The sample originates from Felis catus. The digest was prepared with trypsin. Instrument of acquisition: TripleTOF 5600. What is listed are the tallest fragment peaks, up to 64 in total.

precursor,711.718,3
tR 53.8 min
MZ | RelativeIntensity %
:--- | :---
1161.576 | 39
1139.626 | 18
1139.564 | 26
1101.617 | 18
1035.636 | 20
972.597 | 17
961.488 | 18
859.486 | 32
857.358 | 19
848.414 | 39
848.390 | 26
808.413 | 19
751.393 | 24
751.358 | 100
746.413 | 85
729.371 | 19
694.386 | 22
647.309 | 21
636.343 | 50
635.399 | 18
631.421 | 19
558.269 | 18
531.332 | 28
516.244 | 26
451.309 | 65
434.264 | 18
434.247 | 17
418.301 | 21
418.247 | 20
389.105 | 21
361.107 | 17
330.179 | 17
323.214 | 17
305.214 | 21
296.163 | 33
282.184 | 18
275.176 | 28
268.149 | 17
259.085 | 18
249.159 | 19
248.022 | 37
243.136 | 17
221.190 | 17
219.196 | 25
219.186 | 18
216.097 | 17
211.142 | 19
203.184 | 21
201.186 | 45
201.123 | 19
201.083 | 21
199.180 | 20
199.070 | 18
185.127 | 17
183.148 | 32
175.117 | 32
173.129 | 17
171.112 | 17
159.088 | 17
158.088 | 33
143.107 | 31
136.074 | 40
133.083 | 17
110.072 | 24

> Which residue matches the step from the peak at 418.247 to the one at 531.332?
The gap equals 113.085 and corresponds to leucine or isoleucine (L/I), which has a residue mass of 113.084.

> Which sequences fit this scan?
{"(itraq8)-EAMDPIAELLSQLSGVR": "99%"}

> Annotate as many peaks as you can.
b4 (751.358); y7 (746.413); b3 (636.343); b8 (1161.576); b5 (848.414); y8 (859.486); y1 (175.117); y5 (531.332); whole tag (305.214); y4 (418.247); y10 (1101.617); b6 (961.488); y9 (972.597); b1 (434.247)

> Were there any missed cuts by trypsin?
Zero missed sites.

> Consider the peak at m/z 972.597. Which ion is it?
m/z 972.597 is labelled y9, which refers to the last 9 residues (LLSQLSGVR), charge 1+.

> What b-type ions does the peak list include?
b1, b3, b4, b5, b6 and b8.

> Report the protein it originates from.
E3 ubiquitin-protein ligase KCMF1 (KCMF1, A0ABI7VZJ4), residues 194 to 210.